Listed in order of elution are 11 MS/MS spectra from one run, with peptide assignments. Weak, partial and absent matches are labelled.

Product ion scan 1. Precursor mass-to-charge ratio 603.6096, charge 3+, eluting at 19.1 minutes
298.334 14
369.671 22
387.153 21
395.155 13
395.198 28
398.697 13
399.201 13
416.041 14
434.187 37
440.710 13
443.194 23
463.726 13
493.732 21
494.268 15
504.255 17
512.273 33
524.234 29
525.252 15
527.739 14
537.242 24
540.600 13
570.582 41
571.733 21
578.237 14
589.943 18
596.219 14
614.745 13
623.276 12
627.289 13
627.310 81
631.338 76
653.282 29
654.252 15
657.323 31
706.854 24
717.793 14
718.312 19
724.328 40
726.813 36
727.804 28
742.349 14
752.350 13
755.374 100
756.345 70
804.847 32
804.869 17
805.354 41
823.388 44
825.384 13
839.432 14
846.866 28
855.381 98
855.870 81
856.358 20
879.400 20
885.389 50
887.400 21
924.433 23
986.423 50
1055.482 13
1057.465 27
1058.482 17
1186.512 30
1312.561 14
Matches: {"VTGVHEEATEEDIHDK": "high, 99%"}
Calculated monoisotopic mass: 1807.8224 Da
Fragment ions:
- y6-H2O(2+), 369.671
- int. TGVH, 395.198
- y3, 399.201
- y7-H2O(2+), 434.187
- y7(2+), 443.194
- y8(2+), 493.732
- b5, 494.268
- y4, 512.273
- y5, 627.310
- y12-H2O(2+), 717.793
- y12-NH3(2+), 718.312
- y12(2+), 726.813
- b7, 752.350
- y6, 756.345
- y14(2+), 804.869
- b8, 823.388
- y15-NH3(2+), 846.866
- y15(2+), 855.381
- y7, 885.389
- b9, 924.433
- y8, 986.423
- y9, 1057.465
- y10, 1186.512

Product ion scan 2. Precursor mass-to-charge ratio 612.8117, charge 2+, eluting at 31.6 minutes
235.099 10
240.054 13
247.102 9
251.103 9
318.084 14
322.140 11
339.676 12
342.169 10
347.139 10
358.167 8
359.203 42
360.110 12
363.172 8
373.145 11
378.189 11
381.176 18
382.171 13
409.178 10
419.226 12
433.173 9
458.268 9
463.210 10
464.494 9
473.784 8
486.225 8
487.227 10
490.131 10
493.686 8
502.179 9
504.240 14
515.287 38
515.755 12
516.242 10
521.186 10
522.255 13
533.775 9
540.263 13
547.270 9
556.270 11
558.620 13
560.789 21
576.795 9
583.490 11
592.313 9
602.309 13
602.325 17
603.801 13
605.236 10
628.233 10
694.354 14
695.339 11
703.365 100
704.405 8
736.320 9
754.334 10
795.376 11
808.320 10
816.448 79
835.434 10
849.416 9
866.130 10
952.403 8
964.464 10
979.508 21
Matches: {"SSFSITREAQV": "very low, 25%", "other": "medium, 75%"}
Fragment ions:
- b3, 322.140
- a4, 381.176
- b4, 409.178
- int. SITR, 458.268
- b5-H2O, 504.240
- b5, 522.255
- y10-NH3(2+), 560.789
- y5, 602.325
- precursor-H2O(2+), 603.801
- y6, 703.365
- y7, 816.448

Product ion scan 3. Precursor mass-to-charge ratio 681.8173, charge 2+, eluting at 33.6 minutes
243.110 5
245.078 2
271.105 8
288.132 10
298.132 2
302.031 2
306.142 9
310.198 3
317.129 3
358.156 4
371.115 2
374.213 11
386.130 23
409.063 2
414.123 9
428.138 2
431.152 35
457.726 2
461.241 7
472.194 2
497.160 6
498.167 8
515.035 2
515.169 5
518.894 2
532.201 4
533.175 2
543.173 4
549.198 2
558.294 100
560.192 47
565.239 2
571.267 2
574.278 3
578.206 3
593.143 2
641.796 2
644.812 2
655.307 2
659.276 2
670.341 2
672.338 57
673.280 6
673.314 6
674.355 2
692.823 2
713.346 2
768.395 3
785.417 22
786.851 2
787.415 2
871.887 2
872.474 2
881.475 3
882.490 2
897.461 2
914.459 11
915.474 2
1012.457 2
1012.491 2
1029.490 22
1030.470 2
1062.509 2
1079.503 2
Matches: {"(cam)-EFDELNPSAQR": "very low, 35%", "E(cam)FDELNPSAQR": "very low, 25%", "other": "low, 40%"}
Fragment ions (best match):
- a2, 306.142
- int. DEL, 358.156
- y3, 374.213
- b3-H2O, 431.152
- y8(2+), 457.726
- y4, 461.241
- y5, 558.294
- b4-H2O, 560.192
- b4, 578.206
- y6-NH3, 655.307
- y6, 672.338
- b5-H2O, 673.280
- y7-NH3, 768.395
- y7, 785.417
- y8, 914.459
- y9-NH3, 1012.457
- y9, 1029.490

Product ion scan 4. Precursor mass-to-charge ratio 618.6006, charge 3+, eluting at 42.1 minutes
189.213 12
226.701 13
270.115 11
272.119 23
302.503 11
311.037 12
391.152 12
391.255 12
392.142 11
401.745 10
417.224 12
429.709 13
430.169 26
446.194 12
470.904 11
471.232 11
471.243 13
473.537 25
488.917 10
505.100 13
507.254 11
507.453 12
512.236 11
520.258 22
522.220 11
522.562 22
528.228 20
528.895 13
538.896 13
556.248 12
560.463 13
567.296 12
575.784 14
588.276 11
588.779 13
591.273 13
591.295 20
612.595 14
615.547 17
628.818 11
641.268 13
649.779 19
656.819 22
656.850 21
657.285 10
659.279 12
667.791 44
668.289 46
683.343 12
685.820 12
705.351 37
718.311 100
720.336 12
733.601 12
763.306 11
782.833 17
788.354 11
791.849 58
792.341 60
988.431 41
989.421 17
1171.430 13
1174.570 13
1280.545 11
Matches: {"GDVFTC(cam)SVMHEALHNH": "fairly high, 90%"}
Calculated monoisotopic mass: 1852.7985 Da
Fragment ions:
- y2, 270.115
- b3, 272.119
- y4, 520.258
- y13(3+), 528.228
- y5, 591.295
- precursor-H2O(3+), 612.595
- y11-NH3(2+), 659.279
- b12(2+), 667.791
- b12(2+)+i, 668.289
- y12(2+), 718.311
- y6, 720.336
- y13-H2O(2+), 782.833
- y13(2+), 791.849
- y8, 988.431

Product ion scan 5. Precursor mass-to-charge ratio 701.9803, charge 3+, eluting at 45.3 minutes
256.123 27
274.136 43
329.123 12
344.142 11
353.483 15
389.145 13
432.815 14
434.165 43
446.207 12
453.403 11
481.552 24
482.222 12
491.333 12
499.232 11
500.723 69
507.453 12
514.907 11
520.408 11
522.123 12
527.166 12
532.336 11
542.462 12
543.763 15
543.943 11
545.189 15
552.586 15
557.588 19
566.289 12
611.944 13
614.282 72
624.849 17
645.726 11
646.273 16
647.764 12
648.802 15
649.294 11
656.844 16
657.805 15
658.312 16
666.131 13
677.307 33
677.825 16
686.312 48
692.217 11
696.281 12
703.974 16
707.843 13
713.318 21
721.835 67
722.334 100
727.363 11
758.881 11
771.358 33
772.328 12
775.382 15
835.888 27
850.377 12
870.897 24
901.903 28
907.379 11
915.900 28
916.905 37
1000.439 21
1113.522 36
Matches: {"HPH(cam)DIIDDINSGAVEC(cam)PAS": "very low, 25%", "H(cam)PHDIIDDINSGAVEC(cam)PAS": "very low, 25%", "HPHDIID(cam)DINSGAVEC(cam)PAS": "very low, 5%", "HPHDIIDD(cam)INSGAVEC(cam)PAS": "very low, 5%", "other": "low, 40%"}
Fragment ions (best match):
- y3-H2O, 256.123
- y3, 274.136
- int. C(cam)PA, 329.123
- int. IDD, 344.142
- int. VEC(cam), 389.145
- y4, 434.165
- b8(2+), 500.723
- y5-H2O, 545.189
- b10(2+), 614.282
- b11-H2O(2+), 648.802
- b11-NH3(2+), 649.294
- b11(2+), 657.805
- b11(2+)+i, 658.312
- b12-H2O(2+), 677.307
- b12(2+), 686.312
- b13-NH3(2+), 713.318
- b13(2+), 721.835
- b13(2+)+i, 722.334
- b14(2+), 771.358
- y8-H2O, 772.328
- b15(2+), 835.888
- b16-NH3(2+), 907.379
- b16(2+), 915.900
- b8, 1000.439
- b9, 1113.522

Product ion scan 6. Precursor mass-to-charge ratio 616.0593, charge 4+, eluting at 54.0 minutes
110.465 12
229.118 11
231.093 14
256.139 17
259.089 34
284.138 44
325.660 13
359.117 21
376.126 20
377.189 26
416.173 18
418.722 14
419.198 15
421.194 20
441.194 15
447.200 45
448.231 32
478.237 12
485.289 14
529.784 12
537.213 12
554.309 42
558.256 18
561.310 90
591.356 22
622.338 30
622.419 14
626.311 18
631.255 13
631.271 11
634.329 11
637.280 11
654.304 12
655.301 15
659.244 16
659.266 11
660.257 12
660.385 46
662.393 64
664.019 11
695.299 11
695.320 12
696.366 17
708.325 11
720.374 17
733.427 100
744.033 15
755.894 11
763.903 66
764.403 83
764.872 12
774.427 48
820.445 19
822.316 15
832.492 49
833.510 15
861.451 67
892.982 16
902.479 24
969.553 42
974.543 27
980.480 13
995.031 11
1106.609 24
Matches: {"(cam)-ASC(cam)PWYLPWHHHVAAGFVLR": "low, 60%", "other": "low, 40%"}
Fragment ions:
- b3, 376.126
- int. PWH, 421.194
- int. PWY, 447.200
- int. PWHH, 558.256
- y5, 591.356
- y11(2+), 622.338
- y6, 662.393
- y7, 733.427
- y13(2+), 763.903
- y13(2+)+i, 764.403
- y14(2+), 820.445
- b6, 822.316
- y8, 832.492
- y9, 969.553
- y10, 1106.609

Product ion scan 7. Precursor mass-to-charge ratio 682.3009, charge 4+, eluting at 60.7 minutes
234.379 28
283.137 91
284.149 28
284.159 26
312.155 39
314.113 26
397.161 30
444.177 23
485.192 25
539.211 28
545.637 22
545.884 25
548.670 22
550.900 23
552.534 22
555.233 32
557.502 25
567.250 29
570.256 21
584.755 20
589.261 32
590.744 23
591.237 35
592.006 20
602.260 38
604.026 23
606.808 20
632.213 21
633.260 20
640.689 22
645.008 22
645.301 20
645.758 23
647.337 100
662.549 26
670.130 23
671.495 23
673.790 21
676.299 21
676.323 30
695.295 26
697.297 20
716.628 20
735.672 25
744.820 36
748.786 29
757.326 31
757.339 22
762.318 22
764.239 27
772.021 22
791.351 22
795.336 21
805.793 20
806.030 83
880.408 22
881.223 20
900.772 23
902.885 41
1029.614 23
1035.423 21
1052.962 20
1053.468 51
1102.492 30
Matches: no reliable match

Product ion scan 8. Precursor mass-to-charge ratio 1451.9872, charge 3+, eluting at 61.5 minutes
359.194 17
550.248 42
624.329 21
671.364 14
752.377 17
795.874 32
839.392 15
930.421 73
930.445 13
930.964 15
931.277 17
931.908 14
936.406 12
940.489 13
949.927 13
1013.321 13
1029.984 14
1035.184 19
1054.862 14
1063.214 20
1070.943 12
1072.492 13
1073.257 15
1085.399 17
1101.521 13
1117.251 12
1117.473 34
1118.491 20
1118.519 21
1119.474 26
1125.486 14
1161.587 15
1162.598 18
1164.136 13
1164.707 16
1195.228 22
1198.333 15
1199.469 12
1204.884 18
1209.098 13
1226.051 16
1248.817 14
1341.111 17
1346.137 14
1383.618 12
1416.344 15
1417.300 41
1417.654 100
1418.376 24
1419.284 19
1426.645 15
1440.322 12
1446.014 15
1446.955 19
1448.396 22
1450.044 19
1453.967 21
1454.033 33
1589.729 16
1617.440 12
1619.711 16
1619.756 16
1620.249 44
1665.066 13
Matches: {"(cam)-VEYTPYEEGLHSVDVTYDGSPVPSSPFQVPVTEGC(cam)DPSR": "very low, 35%", "other": "medium, 65%"}
Fragment ions:
- b4, 550.248
- y17(2+), 930.445
- y10, 1117.473
- b9, 1125.486
- b25(2+), 1383.618
- precursor-H2O(3+), 1446.014

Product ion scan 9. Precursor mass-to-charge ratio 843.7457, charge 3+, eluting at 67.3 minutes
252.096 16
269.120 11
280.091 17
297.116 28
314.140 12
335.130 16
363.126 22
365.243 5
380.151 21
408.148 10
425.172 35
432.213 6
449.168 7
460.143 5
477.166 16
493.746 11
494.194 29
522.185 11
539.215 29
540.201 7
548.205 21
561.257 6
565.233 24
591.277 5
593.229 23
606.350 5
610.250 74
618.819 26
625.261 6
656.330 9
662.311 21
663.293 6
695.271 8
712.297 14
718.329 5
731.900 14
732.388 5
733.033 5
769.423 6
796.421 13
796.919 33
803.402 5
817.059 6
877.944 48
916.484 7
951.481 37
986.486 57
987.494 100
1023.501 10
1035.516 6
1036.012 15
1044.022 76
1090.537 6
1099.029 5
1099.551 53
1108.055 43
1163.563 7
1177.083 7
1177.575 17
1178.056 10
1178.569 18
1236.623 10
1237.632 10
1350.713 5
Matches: {"E(cam)QQNAFYEILHLPNLTEEQR": "very low, 30%", "(cam)-EQQNAFYEILHLPNLTEEQR": "very low, 25%", "other": "low, 45%"}
Fragment ions (best match):
- b2-H2O, 297.116
- b3-H2O, 425.172
- y3, 432.213
- y8(2+), 493.746
- b4-H2O, 539.215
- b4-NH3, 540.201
- y4, 561.257
- b5-H2O, 610.250
- y10(2+), 618.819
- y5, 662.311
- y12(2+), 731.900
- y13(2+), 796.421
- y14(2+), 877.944
- y15(2+), 951.481
- y8, 986.486
- y17-NH3(2+), 1035.516
- y17-NH3(2+)+i, 1036.012
- y17(2+), 1044.022
- y18-H2O(2+), 1099.029
- y18-NH3(2+), 1099.551
- y18(2+), 1108.055
- y19-NH3(2+), 1163.563
- b19(2+), 1178.056
- y10, 1236.623
- y10+i, 1237.632

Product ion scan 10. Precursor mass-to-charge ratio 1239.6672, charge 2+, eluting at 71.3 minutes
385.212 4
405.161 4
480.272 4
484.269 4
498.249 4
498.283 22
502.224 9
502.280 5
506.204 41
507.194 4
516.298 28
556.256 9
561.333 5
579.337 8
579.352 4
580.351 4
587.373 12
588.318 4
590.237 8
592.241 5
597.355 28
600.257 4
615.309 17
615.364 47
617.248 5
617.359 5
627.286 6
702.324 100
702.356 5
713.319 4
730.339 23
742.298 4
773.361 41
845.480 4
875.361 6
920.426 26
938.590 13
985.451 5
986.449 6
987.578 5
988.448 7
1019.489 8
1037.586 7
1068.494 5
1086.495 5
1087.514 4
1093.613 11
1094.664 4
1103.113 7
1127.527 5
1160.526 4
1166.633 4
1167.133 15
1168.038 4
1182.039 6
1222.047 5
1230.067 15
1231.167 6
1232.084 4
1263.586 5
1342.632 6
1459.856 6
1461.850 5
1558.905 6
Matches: {"STLTLVPLLGVHEVVFAPVTEEQ": "high, 99%"}
Calculated monoisotopic mass: 2477.3417 Da
Fragment ions:
- y3, 405.161
- b5-H2O, 498.283
- y4, 506.204
- b5, 516.298
- int. PVTEE, 556.256
- a6, 587.373
- b6-H2O, 597.355
- b6, 615.364
- y6, 702.324
- y7, 773.361
- y8, 920.426
- b9, 938.590
- y9, 1019.489
- b20(2+), 1037.586
- b11, 1094.664
- b22(2+), 1166.633
- precursor-NH3(2+), 1231.167
- b14, 1459.856
- b15, 1558.905

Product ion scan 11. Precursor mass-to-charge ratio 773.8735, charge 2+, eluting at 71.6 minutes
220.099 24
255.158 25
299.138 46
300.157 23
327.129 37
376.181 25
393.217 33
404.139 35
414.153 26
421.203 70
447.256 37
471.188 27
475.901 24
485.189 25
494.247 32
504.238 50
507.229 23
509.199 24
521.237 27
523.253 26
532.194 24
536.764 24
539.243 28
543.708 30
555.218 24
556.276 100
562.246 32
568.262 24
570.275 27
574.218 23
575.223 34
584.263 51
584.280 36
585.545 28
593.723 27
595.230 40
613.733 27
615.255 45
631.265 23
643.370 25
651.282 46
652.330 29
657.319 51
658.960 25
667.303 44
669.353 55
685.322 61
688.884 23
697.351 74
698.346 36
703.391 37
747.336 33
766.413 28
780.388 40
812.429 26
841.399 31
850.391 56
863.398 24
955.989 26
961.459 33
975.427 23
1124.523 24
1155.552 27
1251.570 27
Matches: {"YYSGLIYTYSGLF": "fairly high, 85%", "other": "very low, 15%"}
Calculated monoisotopic mass: 1545.7391 Da
Fragment ions:
- a2, 299.138
- b2, 327.129
- b4, 471.188
- a5, 556.276
- b5, 584.263
- a6, 669.353
- b6, 697.351
- y7, 850.391
- b8, 961.459
- b9, 1124.523

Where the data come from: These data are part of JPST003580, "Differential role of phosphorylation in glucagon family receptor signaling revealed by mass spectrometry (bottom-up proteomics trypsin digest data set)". Species of origin: Homo sapiens. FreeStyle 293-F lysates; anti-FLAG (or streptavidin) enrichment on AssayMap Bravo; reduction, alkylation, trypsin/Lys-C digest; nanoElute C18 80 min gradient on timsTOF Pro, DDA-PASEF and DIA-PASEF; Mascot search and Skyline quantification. Conditions of this sample: strain: FreeStyle 293-F; material: cells; treatment: GIP (1-42); dose: 1 µM; time: 10 min. The digest was prepared with trypsin.